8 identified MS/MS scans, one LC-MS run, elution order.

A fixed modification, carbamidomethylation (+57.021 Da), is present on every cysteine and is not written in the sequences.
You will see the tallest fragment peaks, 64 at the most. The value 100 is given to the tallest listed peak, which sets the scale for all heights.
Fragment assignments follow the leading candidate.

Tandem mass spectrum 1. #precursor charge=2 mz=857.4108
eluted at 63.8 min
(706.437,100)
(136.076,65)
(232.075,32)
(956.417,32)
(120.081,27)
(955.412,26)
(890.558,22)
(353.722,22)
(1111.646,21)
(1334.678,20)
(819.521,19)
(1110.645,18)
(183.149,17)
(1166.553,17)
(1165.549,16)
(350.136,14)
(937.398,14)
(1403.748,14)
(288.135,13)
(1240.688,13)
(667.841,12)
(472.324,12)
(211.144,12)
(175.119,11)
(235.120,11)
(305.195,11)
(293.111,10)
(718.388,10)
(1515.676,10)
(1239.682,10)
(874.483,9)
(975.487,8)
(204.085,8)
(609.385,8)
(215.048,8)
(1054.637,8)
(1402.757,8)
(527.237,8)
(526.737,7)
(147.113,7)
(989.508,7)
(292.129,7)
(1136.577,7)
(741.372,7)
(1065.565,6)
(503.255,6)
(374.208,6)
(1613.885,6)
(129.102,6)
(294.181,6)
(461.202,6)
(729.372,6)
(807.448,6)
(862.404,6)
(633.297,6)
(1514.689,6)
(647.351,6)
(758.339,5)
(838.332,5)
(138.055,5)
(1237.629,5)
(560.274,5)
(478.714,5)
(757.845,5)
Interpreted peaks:
m/z 147.113: y1 +K
m/z 647.351: y5
m/z 718.388: y6 +A
m/z 874.483: y8 +GV
m/z 989.508: y9 +D
m/z 1136.577: y10 +F
m/z 1237.629: y11 +T
m/z 1334.678: y12 +P
m/z 667.841: y12^2
m/z 741.372: y13^2 +F
m/z 232.075: b2 +AC
m/z 129.102: y1-H2O
m/z 560.274: y10-NH3^2
m/z 120.081: Imm-F
Peptide: ACFPTFDGVAWNTVK isolated at M+1, probability 0.99
Chemical formula: C79H113N19O22S; Share of listed intensity explained: 19%; Bond coverage: 9 of 14; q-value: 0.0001

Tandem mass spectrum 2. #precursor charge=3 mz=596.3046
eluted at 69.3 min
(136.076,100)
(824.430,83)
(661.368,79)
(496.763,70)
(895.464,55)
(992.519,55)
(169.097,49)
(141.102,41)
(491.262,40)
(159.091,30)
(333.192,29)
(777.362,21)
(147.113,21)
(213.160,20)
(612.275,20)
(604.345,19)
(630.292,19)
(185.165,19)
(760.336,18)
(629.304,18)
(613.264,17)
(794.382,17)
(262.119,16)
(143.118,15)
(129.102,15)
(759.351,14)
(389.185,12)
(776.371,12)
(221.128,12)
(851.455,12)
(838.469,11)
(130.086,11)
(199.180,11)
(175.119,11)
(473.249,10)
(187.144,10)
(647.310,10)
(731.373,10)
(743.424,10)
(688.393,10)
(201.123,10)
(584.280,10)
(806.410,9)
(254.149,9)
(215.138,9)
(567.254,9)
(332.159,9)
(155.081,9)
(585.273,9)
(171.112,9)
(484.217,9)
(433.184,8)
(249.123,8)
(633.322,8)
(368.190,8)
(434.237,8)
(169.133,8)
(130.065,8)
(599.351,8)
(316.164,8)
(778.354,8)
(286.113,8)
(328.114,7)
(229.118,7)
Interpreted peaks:
m/z 147.113: y1 +K
m/z 333.192: y2 +W
m/z 434.237: y3 +T
m/z 491.262: y4 +G
m/z 604.345: y5 +L
m/z 661.368: y6 +G
m/z 824.430: y7 +Y
m/z 895.464: y8 +A
m/z 992.519: y9 +P
m/z 496.763: y9^2
m/z 262.119: b2 +FN
m/z 433.184: b4 +NG
m/z 647.310: b6 +LT
m/z 794.382: b7 +F
m/z 129.102: y1-H2O
m/z 130.086: y1-NH3
m/z 316.164: y2-NH3
m/z 473.249: y4-H2O
m/z 629.304: b6-H2O
m/z 630.292: b6-NH3
m/z 776.371: b7-H2O
m/z 777.362: b7-NH3
m/z 141.102: PA-CO internal
m/z 143.118: GL-CO internal
m/z 169.097: PA internal
m/z 171.112: GL internal
m/z 187.144: LT-CO internal
m/z 215.138: LT internal
m/z 221.128: TF-CO internal
m/z 249.123: TF internal
m/z 286.113: NNG internal
m/z 332.159: PAY internal
m/z 136.076: Imm-Y
m/z 159.091: Imm-W
Peptide: FNNGLTFPAYGLGTWK isolated at M+1, probability 0.99
Chemical formula: C86H120N20O22; Share of listed intensity explained: 74%; Bond coverage: 12 of 15; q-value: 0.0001

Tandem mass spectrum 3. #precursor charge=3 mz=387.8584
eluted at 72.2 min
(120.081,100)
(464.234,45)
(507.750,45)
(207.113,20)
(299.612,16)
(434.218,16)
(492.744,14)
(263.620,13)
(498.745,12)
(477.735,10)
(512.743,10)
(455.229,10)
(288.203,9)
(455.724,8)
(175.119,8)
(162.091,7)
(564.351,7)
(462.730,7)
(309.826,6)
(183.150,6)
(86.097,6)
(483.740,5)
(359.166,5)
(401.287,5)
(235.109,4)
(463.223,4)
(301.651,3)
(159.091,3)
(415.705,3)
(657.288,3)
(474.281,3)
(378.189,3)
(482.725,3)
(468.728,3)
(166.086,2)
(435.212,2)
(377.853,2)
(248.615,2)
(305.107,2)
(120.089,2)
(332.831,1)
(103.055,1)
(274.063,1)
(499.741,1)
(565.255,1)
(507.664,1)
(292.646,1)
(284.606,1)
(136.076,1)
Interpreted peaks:
m/z 175.119: y1 +R
m/z 288.203: y2 +L
m/z 401.287: y3 +L
m/z 564.351: y4 +Y
m/z 359.166: y5^2 +D[Cation:Ca]
m/z 415.705: y6^2 +I
m/z 464.234: y7^2 +P
m/z 309.826: y7^3
m/z 507.750: y8^2 +S
m/z 235.109: b2 +FS
m/z 455.229: y7-H2O^2
m/z 455.724: y7-NH3^2
m/z 498.745: y8-H2O^2
m/z 207.113: a2
m/z 86.097: Imm-L/I
m/z 120.081: Imm-F
m/z 136.076: Imm-Y
Peptide: FSPIDYLLR, carrying a calcium ion in place of two protons (+37.947 Da) at an undetermined site, probability 0.90

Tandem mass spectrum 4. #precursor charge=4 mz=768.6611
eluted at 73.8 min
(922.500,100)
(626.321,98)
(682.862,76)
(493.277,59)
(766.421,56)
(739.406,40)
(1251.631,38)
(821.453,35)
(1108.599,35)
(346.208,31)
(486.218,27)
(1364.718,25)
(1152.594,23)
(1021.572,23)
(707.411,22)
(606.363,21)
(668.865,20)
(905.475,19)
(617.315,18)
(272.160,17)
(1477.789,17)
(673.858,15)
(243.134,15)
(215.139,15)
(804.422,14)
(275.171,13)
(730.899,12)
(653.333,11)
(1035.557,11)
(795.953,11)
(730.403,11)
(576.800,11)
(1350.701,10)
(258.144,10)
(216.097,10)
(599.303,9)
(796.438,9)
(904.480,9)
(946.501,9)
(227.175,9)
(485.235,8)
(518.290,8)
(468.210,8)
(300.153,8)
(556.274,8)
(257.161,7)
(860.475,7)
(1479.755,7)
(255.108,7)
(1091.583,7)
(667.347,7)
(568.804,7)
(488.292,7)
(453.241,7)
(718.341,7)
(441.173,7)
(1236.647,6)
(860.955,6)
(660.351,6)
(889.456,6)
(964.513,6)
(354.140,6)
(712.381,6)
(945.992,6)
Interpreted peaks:
m/z 275.171: y2 +QK
m/z 346.208: y3 +A
m/z 493.277: y4 +F
m/z 606.363: y5 +I
m/z 707.411: y6 +T
m/z 821.453: y7 +N
m/z 922.500: y8 +T
m/z 1021.572: y9 +V
m/z 1108.599: y10 +S
m/z 1236.647: y12 +GA
m/z 1350.701: y14 +GG
m/z 1479.755: y15 +E
m/z 1152.594: y23^2
m/z 653.333: b6
m/z 766.421: b7 +I
m/z 964.513: b9 +PT
m/z 1035.557: b10 +A
m/z 518.290: b10^2
m/z 568.804: b11^2 +T
m/z 1251.631: b12 +D
m/z 626.321: b12^2
m/z 1364.718: b13 +I
m/z 682.862: b13^2
m/z 1477.789: b14 +I
m/z 739.406: b14^2
m/z 795.953: b15^2 +L
m/z 860.475: b16^2 +E
m/z 945.992: b19^2 +GGG
m/z 257.161: y2-H2O
m/z 804.422: y7-NH3
m/z 904.480: y8-H2O
m/z 905.475: y8-NH3
m/z 453.241: y8-NH3^2
m/z 1091.583: y10-NH3
m/z 667.347: y14-NH3^2
m/z 946.501: b9-H2O
m/z 617.315: b12-H2O^2
m/z 673.858: b13-H2O^2
m/z 730.403: b14-H2O^2
m/z 730.899: b14-NH3^2
m/z 258.144: a3
m/z 215.139: TI internal
m/z 216.097: TN internal
m/z 227.175: II internal
m/z 243.134: LE internal
m/z 300.153: LEG internal
m/z 486.218: PTATD internal
m/z 599.303: PTATDI internal
Peptide: IGDNRPIPTATDIILEGGGASVTNTIFAQK isolated at M+2, probability 0.99
Chemical formula: C134H221N37O45; Share of listed intensity explained: 88%; Bond coverage: 21 of 29; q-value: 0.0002

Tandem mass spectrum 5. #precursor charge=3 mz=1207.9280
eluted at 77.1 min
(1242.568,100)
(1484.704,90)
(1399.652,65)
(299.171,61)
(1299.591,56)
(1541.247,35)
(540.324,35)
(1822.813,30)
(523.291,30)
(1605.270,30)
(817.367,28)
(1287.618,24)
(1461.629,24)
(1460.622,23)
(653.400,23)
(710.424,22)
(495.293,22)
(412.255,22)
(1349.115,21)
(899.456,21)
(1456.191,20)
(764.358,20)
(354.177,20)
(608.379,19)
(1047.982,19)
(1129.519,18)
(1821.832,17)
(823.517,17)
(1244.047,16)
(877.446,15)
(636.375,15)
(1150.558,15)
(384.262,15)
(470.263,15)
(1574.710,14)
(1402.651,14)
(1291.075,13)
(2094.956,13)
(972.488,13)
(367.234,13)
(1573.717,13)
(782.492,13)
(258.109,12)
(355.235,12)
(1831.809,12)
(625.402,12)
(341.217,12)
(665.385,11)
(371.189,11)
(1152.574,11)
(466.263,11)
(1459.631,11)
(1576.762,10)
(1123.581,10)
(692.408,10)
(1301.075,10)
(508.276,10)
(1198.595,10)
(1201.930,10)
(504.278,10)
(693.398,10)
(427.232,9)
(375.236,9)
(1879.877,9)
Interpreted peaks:
m/z 375.236: y3 +LSR
m/z 504.278: y4 +E
m/z 764.358: y6 +ME
m/z 877.446: y7 +I
m/z 1150.558: y9 +CI
m/z 1287.618: y10 +H
m/z 1402.651: y11 +D
m/z 1879.877: y16
m/z 2094.956: y19 +GGT
m/z 1047.982: y19^2
m/z 1129.519: y20^2 +Y
m/z 1242.568: y22^2 +PE
m/z 1299.591: y23^2 +N
m/z 1349.115: y24^2 +V
m/z 1399.652: y25^2 +T
m/z 1456.191: y26^2 +I
m/z 1484.704: y27^2 +G
m/z 1541.247: y28^2 +L
m/z 1576.762: y29^2 +A
m/z 1605.270: y30^2 +G
m/z 299.171: b3 +LGQ
m/z 412.255: b4 +L
m/z 540.324: b6 +GA
m/z 653.400: b7 +L
m/z 710.424: b8 +G
m/z 823.517: b9 +I
m/z 1291.075: y23-NH3^2
m/z 523.291: b6-NH3
m/z 636.375: b7-NH3
m/z 692.408: b8-H2O
m/z 693.398: b8-NH3
m/z 384.262: a4
m/z 625.402: a7
m/z 1201.930: precursor-NH3^3
m/z 355.235: LGAL internal
Peptide: LGQLGALGITVNPEYGGTGGSYLDHCIIMEELSR isolated at M+1, probability 0.99
Chemical formula: C157H250N42O52S2; Share of listed intensity explained: 67%; Bond coverage: 20 of 33; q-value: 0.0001

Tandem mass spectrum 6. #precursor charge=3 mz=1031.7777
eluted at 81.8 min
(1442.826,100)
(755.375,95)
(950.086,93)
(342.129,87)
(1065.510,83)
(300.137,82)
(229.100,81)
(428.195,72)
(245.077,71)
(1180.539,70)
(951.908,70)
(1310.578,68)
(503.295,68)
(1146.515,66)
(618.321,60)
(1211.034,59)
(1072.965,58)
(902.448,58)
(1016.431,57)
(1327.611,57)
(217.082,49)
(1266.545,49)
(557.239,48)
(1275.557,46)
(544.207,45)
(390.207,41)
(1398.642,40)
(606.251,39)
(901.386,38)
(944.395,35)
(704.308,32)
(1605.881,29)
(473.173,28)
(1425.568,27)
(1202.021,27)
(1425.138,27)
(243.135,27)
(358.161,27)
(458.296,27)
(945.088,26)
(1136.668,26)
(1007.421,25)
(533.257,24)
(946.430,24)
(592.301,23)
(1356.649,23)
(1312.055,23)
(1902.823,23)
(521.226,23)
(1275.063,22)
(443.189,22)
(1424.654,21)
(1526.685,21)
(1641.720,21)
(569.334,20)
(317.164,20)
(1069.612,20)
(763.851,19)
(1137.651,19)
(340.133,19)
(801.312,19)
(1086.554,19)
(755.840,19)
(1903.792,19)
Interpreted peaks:
m/z 390.207: y3 +SQR
m/z 503.295: y4 +L
m/z 618.321: y5 +D
m/z 755.375: y6 +H
m/z 902.448: y7 +F
m/z 1065.510: y8 +Y
m/z 533.257: y8^2
m/z 1180.539: y9 +D
m/z 1327.611: y10 +F
m/z 1398.642: y11 +A
m/z 1526.685: y12 +Q
m/z 763.851: y12^2
m/z 1641.720: y13 +D
m/z 901.386: y14^2 +C
m/z 1902.823: y15 +T
m/z 951.908: y15^2
m/z 1016.431: y16^2 +E
m/z 1072.965: y17^2 +L
m/z 1146.515: y18^2 +F
m/z 1211.034: y19^2 +E
m/z 1275.063: y20^2 +Q
m/z 1310.578: y21^2 +A
m/z 950.086: y23^3 +PM
m/z 245.077: b2 +DE
m/z 342.129: b3 +P
m/z 473.173: b4 +M
m/z 544.207: b5 +A
m/z 801.312: b7 +QE
m/z 1007.421: y16-H2O^2
m/z 1202.021: y19-H2O^2
m/z 1266.545: y20-NH3^2
m/z 217.082: a2
m/z 229.100: PM internal
m/z 243.135: LE internal
m/z 300.137: PMA internal
m/z 428.195: PMAQ internal
m/z 557.239: PMAQE internal
m/z 704.308: PMAQEF internal
m/z 1275.557: y20^2+i
Peptide: DEPMAQEFLETCDQAFDYFHDLSQR isolated at M+1, probability 0.99
Chemical formula: C134H190N34O47S2; Share of listed intensity explained: 75%; Bond coverage: 21 of 24; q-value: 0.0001

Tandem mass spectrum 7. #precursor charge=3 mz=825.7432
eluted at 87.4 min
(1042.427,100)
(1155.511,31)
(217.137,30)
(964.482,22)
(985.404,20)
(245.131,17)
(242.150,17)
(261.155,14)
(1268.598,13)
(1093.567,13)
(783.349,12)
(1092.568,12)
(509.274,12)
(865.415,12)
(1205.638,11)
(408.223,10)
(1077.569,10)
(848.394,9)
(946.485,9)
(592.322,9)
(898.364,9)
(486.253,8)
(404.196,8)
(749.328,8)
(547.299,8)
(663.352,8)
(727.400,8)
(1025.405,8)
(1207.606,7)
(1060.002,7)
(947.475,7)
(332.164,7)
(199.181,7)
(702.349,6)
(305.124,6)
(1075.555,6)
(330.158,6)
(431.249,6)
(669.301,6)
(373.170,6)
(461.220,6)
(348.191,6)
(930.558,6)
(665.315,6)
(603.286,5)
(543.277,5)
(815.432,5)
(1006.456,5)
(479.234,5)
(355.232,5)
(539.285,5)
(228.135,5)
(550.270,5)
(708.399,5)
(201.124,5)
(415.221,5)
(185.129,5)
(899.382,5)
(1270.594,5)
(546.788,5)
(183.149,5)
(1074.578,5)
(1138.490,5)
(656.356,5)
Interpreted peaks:
m/z 261.155: y2 +NK
m/z 408.223: y3 +F
m/z 509.274: y4 +T
m/z 669.301: y5 +C
m/z 783.349: y6 +N
m/z 898.364: y7 +D
m/z 985.404: y8 +S
m/z 1042.427: y9 +G
m/z 1155.511: y10 +I
m/z 1268.598: y11 +L
m/z 245.131: b2 +LM
m/z 332.164: b3 +S
m/z 479.234: b4 +F
m/z 592.322: b5 +L
m/z 663.352: b6 +A
m/z 865.415: b8 +SD
m/z 964.482: b9 +V
m/z 1077.569: b10 +L
m/z 1205.638: b11 +Q
m/z 1025.405: y9-NH3
m/z 1138.490: y10-NH3
m/z 461.220: b4-H2O
m/z 946.485: b9-H2O
m/z 217.137: a2
m/z 185.129: LA internal
m/z 242.150: LQ internal
m/z 348.191: SFL internal
m/z 355.232: LQL internal
m/z 373.170: ASDV internal
m/z 415.221: SDVL internal
Peptide: LMSFLASDVLQLIGSDNCTFNK isolated at M+2, probability 0.99
Chemical formula: C108H173N27O35S2; Share of listed intensity explained: 66%; Bond coverage: 18 of 21; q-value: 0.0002

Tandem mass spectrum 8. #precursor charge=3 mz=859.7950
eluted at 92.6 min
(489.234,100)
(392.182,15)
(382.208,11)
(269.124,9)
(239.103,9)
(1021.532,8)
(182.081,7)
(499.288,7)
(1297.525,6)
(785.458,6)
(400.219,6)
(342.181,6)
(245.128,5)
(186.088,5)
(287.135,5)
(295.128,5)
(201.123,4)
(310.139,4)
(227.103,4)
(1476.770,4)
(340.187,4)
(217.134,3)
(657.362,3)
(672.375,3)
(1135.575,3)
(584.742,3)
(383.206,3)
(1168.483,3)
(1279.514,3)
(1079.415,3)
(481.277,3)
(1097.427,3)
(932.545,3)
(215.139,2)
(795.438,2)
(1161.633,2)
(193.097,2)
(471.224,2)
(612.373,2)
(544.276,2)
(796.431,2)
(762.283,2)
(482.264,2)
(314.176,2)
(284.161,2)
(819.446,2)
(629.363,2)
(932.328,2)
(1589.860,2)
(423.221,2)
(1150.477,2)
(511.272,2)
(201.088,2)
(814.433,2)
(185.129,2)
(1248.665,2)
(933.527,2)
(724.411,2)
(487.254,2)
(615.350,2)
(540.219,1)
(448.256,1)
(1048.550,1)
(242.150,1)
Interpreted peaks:
m/z 295.128: y2 +FE
m/z 392.182: y3 +P
m/z 489.234: y4 +P
m/z 186.088: b2 +NA
m/z 287.135: b3 +T
m/z 400.219: b4 +L
m/z 499.288: b5 +V
m/z 612.373: b6 +L
m/z 814.433: b8 +DS
m/z 471.224: y4-H2O
m/z 269.124: b3-H2O
m/z 382.208: b4-H2O
m/z 481.277: b5-H2O
m/z 482.264: b5-NH3
m/z 201.123: SL internal
m/z 215.139: TL internal
m/z 217.134: PF-CO internal
m/z 227.103: PE internal
m/z 245.128: PF internal
m/z 340.187: PEL internal
m/z 342.181: PPF internal
m/z 487.254: PELF internal
m/z 544.276: PELFG internal
m/z 657.362: PELFGL internal
Peptide: NATLVLDSLTQFKPELFGLPPFE isolated at M+1, probability 0.90
Chemical formula: C122H186N26O35; Share of listed intensity explained: 65%; Bond coverage: 9 of 22; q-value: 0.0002

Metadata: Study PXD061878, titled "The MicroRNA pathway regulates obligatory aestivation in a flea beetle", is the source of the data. Taxonomy: Psylliodes chrysocephalus. Experimental condition: material: whole body, adult females (pool of 4). Peptides were produced with trypsin as the protease. Fragmentation: HCD; instrument: Q Exactive.